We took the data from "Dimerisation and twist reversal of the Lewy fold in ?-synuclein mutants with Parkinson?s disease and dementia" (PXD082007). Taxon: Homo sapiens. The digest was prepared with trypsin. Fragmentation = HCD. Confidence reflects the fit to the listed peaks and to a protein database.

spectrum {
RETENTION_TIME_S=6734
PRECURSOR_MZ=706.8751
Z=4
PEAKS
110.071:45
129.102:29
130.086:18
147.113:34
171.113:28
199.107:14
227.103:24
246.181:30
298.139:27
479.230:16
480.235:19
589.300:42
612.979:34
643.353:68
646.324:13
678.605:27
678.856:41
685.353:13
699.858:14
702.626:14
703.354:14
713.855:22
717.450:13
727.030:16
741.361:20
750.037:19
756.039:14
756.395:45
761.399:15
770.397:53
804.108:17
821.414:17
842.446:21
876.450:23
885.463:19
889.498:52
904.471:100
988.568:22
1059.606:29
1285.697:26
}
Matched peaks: 147.113: y1; 246.181: y2; 717.450: y7; 889.498: y9; 988.568: y10; 1059.606: y11; 1285.697: y13; 643.353: y13(2+); 804.108: y23(3+); 842.446: y24(3+); 885.463: y25(3+); 904.471: y26(3+); 678.605: y26(4+); 171.113: b2; 770.397: b14(2+); 589.300: b16(3+); 612.979: b17(3+); 703.354: b20(3+); 727.030: b21(3+); 756.039: b22(3+); 129.102: y1-H2O; 130.086: y1-NH3; 761.399: b14-H2O(2+); 702.626: precursor-NH3(4+); 199.107: int PT; 227.103: int PE; 298.139: int PEA; 110.071: immonium H; 678.856: y26(4+) iso1
Candidate peptides:
1) IGQ[Deamidated]DYKGRVSVPTHPEAVGDASLTVVK (65%)
2) IGQDYKGR[Deamidated]VSVPTHPEAVGDASLTVVK (15%)
3) anything else (20%)
The doubt is over which residue is modified.
Measured neutral mass: 2823.471 Da